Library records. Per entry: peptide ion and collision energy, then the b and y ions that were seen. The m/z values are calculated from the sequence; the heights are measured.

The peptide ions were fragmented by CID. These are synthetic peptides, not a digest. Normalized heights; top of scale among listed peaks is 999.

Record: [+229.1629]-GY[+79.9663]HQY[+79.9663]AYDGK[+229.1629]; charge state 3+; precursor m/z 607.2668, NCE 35
287.192   10 (b1),
334.144   50 (b3(2+)),
356.197   10 (y4(2+)),
376.276   90 (y1),
398.173   460 (b4(2+)),
433.297   649 (y2),
513.231   60 (y6(2+)),
519.688   999 (b5(2+)),
530.221   80 (b2),
548.324   599 (y3),
555.206   749 (b6(2+)),
577.260   220 (y7(2+)),
636.738   240 (b7(2+)),
645.789   50 (y8(2+)),
667.280   390 (b3),
694.252   679 (b8(2+)),
711.387   529 (y4),
722.762   50 (b9(2+)),
767.304   20 (y9(2+)),
782.425   370 (y5),
795.339   60 (b4),
1025.454   90 (y6),
1038.369   20 (b5),
1109.406   10 (b6)

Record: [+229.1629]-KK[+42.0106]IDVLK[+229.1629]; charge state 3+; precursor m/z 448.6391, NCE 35
264.689   40 (b2(2+)),
294.718   30 (y3(2+)),
321.231   120 (b3(2+)),
352.231   20 (y4(2+)),
376.276   420 (y1),
378.744   240 (b4(2+)),
408.773   50 (y5(2+)),
428.279   999 (b5(2+)),
484.821   350 (b6(2+)),
489.360   529 (y2),
493.826   10 (y6(2+)),
528.371   70 (b2),
588.428   110 (y3),
641.455   30 (b3),
703.455   80 (y4),
756.482   30 (b4)

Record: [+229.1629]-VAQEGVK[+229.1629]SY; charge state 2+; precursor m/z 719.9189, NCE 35
329.239   599 (b1),
400.276   370 (b2),
528.334   410 (b3),
585.866   789 (b7(2+)),
626.371   450 (y3),
629.382   989 (b8(2+)),
657.377   689 (b4),
714.398   80 (b5),
725.440   70 (y4),
782.461   929 (y5),
813.467   340 (b6),
911.504   430 (y6),
1039.562   300 (y7),
1110.599   999 (y8)

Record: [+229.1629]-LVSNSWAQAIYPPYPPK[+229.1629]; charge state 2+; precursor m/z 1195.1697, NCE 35
376.276   100 (y1),
473.328   40 (y2),
570.381   380 (y3),
643.398   10 (b4),
730.430   20 (b5),
733.445   60 (y4),
830.497   60 (y5),
916.509   70 (b6),
927.550   999 (y6),
987.546   70 (b7),
1090.613   210 (y7),
1115.605   140 (b8),
1274.735   30 (y9),
1299.726   360 (b10),
1402.793   10 (y10),
1462.789   729 (b11),
1473.830   20 (y11),
1819.958   80 (b14)

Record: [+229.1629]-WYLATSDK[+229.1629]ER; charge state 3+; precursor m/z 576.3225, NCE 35
175.119   112 (y1),
304.162   34 (y2),
331.213   539 (y3(2+)),
388.727   101 (y4(2+)),
416.250   146 (b1),
482.767   56 (y6(2+)),
518.285   67 (y7(2+)),
579.313   45 (b2),
656.359   213 (y9(2+)),
661.419   90 (y3),
692.397   202 (b3),
712.403   112 (b8(2+)),
763.434   180 (b4),
776.924   999 (b9(2+)),
863.478   22 (y5),
864.482   56 (b5),
951.514   34 (b6),
964.526   34 (y6),
1035.563   22 (y7),
1066.541   292 (b7),
1148.647   11 (y8)

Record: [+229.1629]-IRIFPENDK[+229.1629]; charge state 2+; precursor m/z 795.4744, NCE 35
343.254   40 (b1),
376.276   769 (y1),
491.303   40 (y2),
493.305   10 (b6(2+)),
499.355   70 (b2),
550.327   10 (b7(2+)),
605.346   200 (y3),
607.840   220 (b8(2+)),
612.439   40 (b3),
624.351   40 (y8(2+)),
734.388   30 (y4),
759.508   170 (b4),
831.441   230 (y5),
856.561   10 (b5),
978.509   120 (y6),
985.603   210 (b6),
1091.593   110 (y7),
1099.646   60 (b7),
1214.673   999 (b8),
1247.695   10 (y8)

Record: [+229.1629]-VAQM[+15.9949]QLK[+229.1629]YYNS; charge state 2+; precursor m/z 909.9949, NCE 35
329.239   204 (b1),
383.156   21 (y3),
400.276   183 (b2),
528.334   236 (b3),
546.219   21 (y4),
572.814   21 (y7(2+)),
637.389   430 (b7(2+)),
646.331   32 (y8(2+)),
675.370   86 (b4),
710.361   32 (y9(2+)),
718.920   559 (b8(2+)),
745.879   54 (y10(2+)),
800.452   730 (b9(2+)),
803.428   193 (b5),
857.474   999 (b10(2+)),
903.477   54 (y5),
916.512   43 (b6),
1016.561   150 (y6),
1144.620   150 (y7),
1273.770   43 (b7),
1291.655   64 (y8),
1419.714   64 (y9),
1490.751   129 (y10),
1599.897   129 (b9)